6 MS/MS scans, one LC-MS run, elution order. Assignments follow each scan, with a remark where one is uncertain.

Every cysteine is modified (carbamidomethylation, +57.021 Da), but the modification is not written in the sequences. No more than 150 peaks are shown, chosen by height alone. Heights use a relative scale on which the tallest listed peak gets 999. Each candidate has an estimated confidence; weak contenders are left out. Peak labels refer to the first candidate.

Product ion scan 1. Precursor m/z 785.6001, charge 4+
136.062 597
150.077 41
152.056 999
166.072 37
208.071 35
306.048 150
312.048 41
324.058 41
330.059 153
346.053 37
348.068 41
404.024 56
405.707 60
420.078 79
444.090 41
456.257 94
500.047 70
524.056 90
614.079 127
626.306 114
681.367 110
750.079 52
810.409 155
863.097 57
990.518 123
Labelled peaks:
| m/z | ion |
|---|---|
| 405.71 | b8++ |
| 456.26 | b4+ |
| 626.31 | y5+ |
| 681.37 | b7+ |
| 810.41 | b8+ |
| 990.52 | y9+ |
Shortlist:
- RVAEPGAEATSSTGEESGS(ph)EHPPAVPMHNK (prob. 10%)
- RVAEPGAEATS(ph)STGEESGSEHPPAVPMHNK (prob. 10%)
- RVAEPGAEATSSTGEES(ph)GSEHPPAVPMHNK (prob. 10%)
- RVAEPGAEATSS(ph)TGEESGSEHPPAVPMHNK (prob. 10%)
The doubt is over which residue is modified.
Observed mass: 3138.371 Da

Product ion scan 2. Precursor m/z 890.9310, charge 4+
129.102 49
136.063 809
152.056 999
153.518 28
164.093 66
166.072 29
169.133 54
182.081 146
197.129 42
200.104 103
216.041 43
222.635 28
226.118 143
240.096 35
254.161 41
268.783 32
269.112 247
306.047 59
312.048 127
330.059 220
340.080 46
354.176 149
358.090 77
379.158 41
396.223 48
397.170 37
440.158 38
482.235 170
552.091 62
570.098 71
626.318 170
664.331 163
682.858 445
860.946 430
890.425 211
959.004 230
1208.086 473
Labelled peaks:
| m/z | ion |
|---|---|
| 182.08 | y1+ |
| 216.04 | imm Y(ph) |
| 254.16 | b2+ |
| 269.11 | y2+ |
| 354.18 | int QQP |
| 379.16 | y3-H2O+ |
| 396.22 | int QPVA |
| 397.17 | y3+ |
| 440.16 | int PVY(ph) |
| 482.24 | int QQQP |
| 626.32 | b10++ |
| 664.33 | y6+ |
| 682.86 | b11++ |
| 860.95 | b15++ |
| 959.00 | b17++ |
Shortlist:
- RPLEQQQPHHIPTSAPVY(ph)QQPQQQPVAQSY (prob. 90%)
Calculated monoisotopic mass: 3559.6998 Da
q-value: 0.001
Observed mass: 3559.695 Da

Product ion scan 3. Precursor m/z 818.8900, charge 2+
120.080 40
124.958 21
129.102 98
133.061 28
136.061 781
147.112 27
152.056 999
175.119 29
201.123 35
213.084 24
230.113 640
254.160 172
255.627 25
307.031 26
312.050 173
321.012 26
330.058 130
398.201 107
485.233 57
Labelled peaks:
| m/z | ion |
|---|---|
| 120.08 | imm F |
| 133.06 | y1+ |
| 213.08 | y2-NH3+ |
| 230.11 | y2+ |
| 254.16 | b2+ |
| 398.20 | y4+ |
| 485.23 | y5+ |
Shortlist:
- RPSFSST(ph)PVISPAPN (prob. 35%)
- RPSFSS(ph)TPVISPAPN (prob. 10%)
- RPSFSSTPVIS(ph)PAPN (prob. 10%)
- RPSFS(ph)STPVISPAPN (prob. 10%)
The doubt is over which residue is modified.
Observed mass: 1635.765 Da

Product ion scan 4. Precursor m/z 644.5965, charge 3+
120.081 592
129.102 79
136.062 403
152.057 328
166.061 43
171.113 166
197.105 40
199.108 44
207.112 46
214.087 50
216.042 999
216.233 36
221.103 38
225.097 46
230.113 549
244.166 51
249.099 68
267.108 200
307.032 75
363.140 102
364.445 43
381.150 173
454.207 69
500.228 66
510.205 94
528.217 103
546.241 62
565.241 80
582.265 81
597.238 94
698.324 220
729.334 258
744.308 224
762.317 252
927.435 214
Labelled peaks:
| m/z | ion |
|---|---|
| 120.08 | imm F |
| 171.11 | int PT-CO |
| 197.11 | int SH-CO |
| 199.11 | int PT |
| 216.04 | imm Y(ph) |
| 225.10 | int SH |
| 230.11 | y2+ |
| 249.10 | b2-H2O+ |
| 267.11 | b2+ |
| 363.14 | b3-H2O+ |
| 381.15 | b3+ |
| 454.21 | y4+ |
| 510.21 | b4-H2O+ |
| 528.22 | b4+ |
| 565.24 | y5-NH3+ |
| 582.27 | y5+ |
| 597.24 | b5-H2O+ |
| 698.32 | int PTFQSH |
| 729.33 | y6+ |
| 744.31 | b6-H2O+ |
| 762.32 | b6+ |
| 927.44 | y8+ |
Shortlist:
- EHNFSFY(ph)PTFQSHPN (prob. 90%)
- EHNFS(ph)FYPTFQSHPN (prob. 5%)
The doubt is over which residue is modified.
Calculated monoisotopic mass: 1930.7676 Da
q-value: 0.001
Observed mass: 1930.768 Da

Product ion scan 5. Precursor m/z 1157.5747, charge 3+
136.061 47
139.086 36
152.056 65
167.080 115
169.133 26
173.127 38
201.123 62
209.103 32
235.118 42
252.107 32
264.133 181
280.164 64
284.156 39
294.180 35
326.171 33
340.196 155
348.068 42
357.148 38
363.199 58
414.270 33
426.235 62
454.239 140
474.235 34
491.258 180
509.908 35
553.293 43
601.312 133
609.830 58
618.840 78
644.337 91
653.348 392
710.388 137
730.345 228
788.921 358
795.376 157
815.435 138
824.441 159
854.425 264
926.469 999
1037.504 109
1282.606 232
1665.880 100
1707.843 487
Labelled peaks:
| m/z | ion |
|---|---|
| 167.08 | b2-H3PO4+ |
| 173.13 | int VT-CO |
| 201.12 | int VT |
| 209.10 | int HA |
| 235.12 | int PH |
| 252.11 | int NH |
| 264.13 | b3-H3PO4+ |
| 294.18 | int PPV |
| 326.17 | int PVE |
| 340.20 | y3+ |
| 357.15 | int QNN |
| 363.20 | b4-H3PO4+ |
| 426.24 | int PSLQ |
| 454.24 | y4+ |
| 491.26 | b5-H3PO4+ |
| 601.31 | y5+ |
| 618.84 | b12-H3PO4++ |
| 730.35 | y6+ |
| 854.43 | y15++ |
| 926.47 | y8+ |
| 1037.50 | y9-NH3+ |
| 1282.61 | y11+ |
| 1665.88 | b17-H3PO4+ |
| 1707.84 | y15+ |
Shortlist:
- S(ph)PPVQPHTPVTISLGTAPSLQNNQPVEFNHAI (prob. 90%)
Calculated monoisotopic mass: 3469.7031 Da
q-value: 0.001
Observed mass: 3469.702 Da

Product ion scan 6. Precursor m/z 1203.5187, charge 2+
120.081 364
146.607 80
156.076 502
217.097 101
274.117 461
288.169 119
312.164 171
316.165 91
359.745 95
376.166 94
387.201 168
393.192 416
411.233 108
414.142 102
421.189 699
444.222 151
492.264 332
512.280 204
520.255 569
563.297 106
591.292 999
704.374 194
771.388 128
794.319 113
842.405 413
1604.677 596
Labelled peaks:
| m/z | ion |
|---|---|
| 120.08 | imm F |
| 156.08 | y1+ |
| 274.12 | b3-H3PO4+ |
| 312.16 | y3+ |
| 411.23 | y4+ |
| 414.14 | int S(ph)FV |
| 421.19 | b4-H3PO4+ |
| 512.28 | y5+ |
| 520.26 | b5-H3PO4+ |
| 591.29 | b6-H3PO4+ |
| 704.37 | b7-H3PO4+ |
| 842.41 | y8+ |
| 1604.68 | y15+ |
Shortlist:
- GFS(ph)FVAITSDDESQAMQTVGVH (prob. 99%)
Calculated monoisotopic mass: 2405.0247 Da
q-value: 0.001
Observed mass: 2405.023 Da

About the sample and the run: The sample analysed here came from Homo sapiens. Sample conditions: material: cancer cell line. Protease for the digest: trypsin. Tandem mass spectra were obtained on Q Exactive Plus.